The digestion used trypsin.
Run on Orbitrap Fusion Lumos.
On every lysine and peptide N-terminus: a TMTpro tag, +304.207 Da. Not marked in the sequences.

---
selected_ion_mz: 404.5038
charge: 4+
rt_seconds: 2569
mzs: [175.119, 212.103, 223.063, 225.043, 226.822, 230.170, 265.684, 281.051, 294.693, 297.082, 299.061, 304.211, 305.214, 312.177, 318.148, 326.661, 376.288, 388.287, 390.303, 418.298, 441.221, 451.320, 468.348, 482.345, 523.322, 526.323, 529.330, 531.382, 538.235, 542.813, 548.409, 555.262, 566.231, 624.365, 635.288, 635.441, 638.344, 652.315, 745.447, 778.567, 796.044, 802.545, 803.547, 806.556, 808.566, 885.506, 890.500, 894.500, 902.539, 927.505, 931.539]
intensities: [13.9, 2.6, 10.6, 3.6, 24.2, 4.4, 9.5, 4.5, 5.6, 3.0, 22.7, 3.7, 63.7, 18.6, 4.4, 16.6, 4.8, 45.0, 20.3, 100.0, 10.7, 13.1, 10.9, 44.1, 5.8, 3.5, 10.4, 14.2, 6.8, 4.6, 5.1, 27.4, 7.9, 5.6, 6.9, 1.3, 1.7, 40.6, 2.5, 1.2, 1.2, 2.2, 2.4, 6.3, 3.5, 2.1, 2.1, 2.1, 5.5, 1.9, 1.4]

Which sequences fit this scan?
ILKPNEHR 0.99

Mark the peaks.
[(175.12, "y1 +R"), (312.18, "y2 +H"), (441.22, "y3 +E"), (555.26, "y4 +N"), (652.32, "y5 +P"), (326.66, "y5^2"), (542.81, "y6^2 +K"), (418.30, "b1 +I"), (531.38, "b2 +L"), (482.35, "b3^2 +K"), (538.24, "y4-NH3"), (635.29, "y5-NH3"), (318.15, "y5-NH3^2"), (390.30, "a1"), (212.10, "internal PN"), (305.21, "cleaved tag")]

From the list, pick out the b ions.
b1, b2 and b3.

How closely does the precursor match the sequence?
The m/z calculates to 404.5038, so the error is -0.1 ppm.